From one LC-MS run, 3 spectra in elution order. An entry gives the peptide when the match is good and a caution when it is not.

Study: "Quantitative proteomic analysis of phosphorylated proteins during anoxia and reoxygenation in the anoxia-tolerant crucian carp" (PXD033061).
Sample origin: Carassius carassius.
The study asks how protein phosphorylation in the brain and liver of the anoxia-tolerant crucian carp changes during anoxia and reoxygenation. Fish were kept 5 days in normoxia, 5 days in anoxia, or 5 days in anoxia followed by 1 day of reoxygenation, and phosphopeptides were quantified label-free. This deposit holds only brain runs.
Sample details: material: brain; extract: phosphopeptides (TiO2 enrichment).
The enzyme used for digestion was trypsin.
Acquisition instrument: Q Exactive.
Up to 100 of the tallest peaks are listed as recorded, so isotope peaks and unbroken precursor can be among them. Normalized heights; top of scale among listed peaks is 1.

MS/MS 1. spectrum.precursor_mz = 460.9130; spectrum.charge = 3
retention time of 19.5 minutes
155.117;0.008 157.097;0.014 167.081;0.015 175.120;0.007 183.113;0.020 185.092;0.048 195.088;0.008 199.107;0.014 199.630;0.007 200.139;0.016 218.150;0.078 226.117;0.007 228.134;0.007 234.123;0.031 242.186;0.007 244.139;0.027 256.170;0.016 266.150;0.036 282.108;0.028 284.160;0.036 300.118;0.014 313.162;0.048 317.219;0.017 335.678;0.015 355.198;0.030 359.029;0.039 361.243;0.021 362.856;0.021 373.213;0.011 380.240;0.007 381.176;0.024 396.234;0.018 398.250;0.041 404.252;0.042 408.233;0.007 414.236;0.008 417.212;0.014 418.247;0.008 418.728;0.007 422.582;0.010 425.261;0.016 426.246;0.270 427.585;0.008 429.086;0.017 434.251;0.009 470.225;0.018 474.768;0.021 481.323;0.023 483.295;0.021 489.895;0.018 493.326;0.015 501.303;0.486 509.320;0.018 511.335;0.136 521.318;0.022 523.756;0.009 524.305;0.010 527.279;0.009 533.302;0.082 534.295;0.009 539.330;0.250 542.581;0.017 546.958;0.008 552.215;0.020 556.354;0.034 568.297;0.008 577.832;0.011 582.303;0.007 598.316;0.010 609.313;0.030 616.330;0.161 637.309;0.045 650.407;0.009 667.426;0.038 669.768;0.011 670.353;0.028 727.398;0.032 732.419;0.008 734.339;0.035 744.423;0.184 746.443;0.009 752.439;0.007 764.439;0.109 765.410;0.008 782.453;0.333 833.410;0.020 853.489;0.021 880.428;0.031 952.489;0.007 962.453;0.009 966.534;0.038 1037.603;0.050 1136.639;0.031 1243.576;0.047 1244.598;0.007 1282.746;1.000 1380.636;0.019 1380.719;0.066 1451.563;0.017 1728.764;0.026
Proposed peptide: RSS[Phospho]IIKDPSVAK
How sure: 0.95
Alternatives: RS[Phospho]SIIKDPSVAK (0.05)
Positional isomers that this scan does not fully resolve.
Mods: phosphorylation on S3; Molecular formula: C56H102N17O21P; Mass error: -0.2 ppm; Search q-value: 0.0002
Fragment assignments for the leading candidate:
- 157.097: PS-28 internal
- 167.081: PS-18 internal
- 185.092: PS internal
- 200.139: y(2)-18
- 218.150: y(2)
- 242.186: IK internal
- 244.139: b(2)
- 266.150: PSV-18 internal
- 282.108: DPS-18 internal
- 284.160: PSV internal
- 300.118: DPS internal
- 313.162: b(3)-98
- 317.219: y(3)
- 355.198: PSVA internal
- 404.252: y(4)
- 426.246: b(4)-98
- 483.295: y(5)-18
- 501.303: y(5)
- 523.756: b(9)-18(2+)
- 533.302: b(10)-98(2+)
- 539.330: b(5)-98
- 582.303: b(10)(2+)
- 598.316: y(6)-18
- 609.313: a(5)
- 616.330: y(6)
- 637.309: b(5)
- 667.426: b(6)-98
- 727.398: y(7)-17
- 744.423: y(7)
- 765.410: b(6)
- 782.453: b(7)-98
- 880.428: b(7)
- 966.534: b(9)-98
- 1136.639: b(11)-98
- 1380.719: p
Probably co-isolated: LNFSHGSHEYHGDTIK, 4+, precursor 461.22. Ions: b(2) 228.134, y(3) 361.243, y(6) 670.353, y(7) 833.410, y(8) 962.453, y(11) 1243.576, y(12) 1380.636, y(15) 1728.764

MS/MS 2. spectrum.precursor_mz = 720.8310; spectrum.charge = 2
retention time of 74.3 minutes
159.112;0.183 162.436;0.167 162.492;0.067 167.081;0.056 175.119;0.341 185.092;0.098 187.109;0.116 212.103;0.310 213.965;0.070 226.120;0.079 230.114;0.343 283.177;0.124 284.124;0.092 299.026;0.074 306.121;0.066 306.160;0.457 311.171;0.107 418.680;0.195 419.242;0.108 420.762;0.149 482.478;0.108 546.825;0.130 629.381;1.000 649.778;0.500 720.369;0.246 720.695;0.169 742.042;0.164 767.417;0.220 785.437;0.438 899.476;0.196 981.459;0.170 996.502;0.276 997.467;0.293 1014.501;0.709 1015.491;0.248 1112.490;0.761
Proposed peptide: AASVDNSS[Phospho]PLLMR
How sure: 0.90
Alternatives: AASVDNS[Phospho]SPLLMR (0.05)
Positional isomers that this scan does not fully resolve.
Mods: phosphorylation on S8; Molecular formula: C56H98N17O23PS; Mass error: -0.4 ppm
Fragment assignments for the leading candidate:
- 159.112: SV-28 internal
- 175.119: y(1)
- 187.109: SV internal
- 212.103: b(3)-18
- 230.114: b(3)
- 306.160: y(2)
- 311.171: b(4)-18
- 419.242: y(3)
- 629.381: y(5)
- 785.437: y(7)-98
- 899.476: y(8)-98
- 1014.501: y(9)-98
- 1112.490: y(9)

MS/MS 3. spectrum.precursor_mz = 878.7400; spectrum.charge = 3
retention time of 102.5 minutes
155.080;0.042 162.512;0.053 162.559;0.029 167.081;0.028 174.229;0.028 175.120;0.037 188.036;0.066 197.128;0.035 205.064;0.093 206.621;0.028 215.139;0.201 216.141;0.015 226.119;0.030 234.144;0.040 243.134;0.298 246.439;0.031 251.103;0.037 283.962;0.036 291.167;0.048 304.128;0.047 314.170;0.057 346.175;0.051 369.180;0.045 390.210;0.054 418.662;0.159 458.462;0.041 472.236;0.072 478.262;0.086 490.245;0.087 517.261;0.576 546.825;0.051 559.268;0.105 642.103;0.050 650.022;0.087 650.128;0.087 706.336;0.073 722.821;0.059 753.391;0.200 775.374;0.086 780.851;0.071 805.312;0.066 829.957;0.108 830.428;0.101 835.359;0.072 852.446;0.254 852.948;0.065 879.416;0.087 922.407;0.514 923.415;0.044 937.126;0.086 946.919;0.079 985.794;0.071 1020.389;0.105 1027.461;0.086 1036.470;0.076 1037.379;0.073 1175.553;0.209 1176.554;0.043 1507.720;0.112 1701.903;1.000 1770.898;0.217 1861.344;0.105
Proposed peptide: LEASYSDS[Phospho]PPGEENLLVHVPEGSK
How sure: 0.60
Alternatives: LEAS[Phospho]YSDSPPGEENLLVHVPEGSK (0.15); LEASYS[Phospho]DSPPGEENLLVHVPEGSK (0.15); another sequence or form (0.10)
Positional isomers that this scan does not fully resolve.
Fragment assignments for the leading candidate:
- 155.080: PG internal
- 197.128: VP internal
- 215.139: a(2)
- 216.141: a(2) 13C
- 234.144: y(2)
- 243.134: b(2)
- 251.103: SY internal
- 291.167: y(3)
- 314.170: b(3)
- 517.261: y(5)
- 753.391: y(7)
- 835.359: b(8)-98
- 852.446: y(8)
- 1027.461: y(19)-17(2+)
- 1701.903: y(16)
- 1770.898: y(17)-98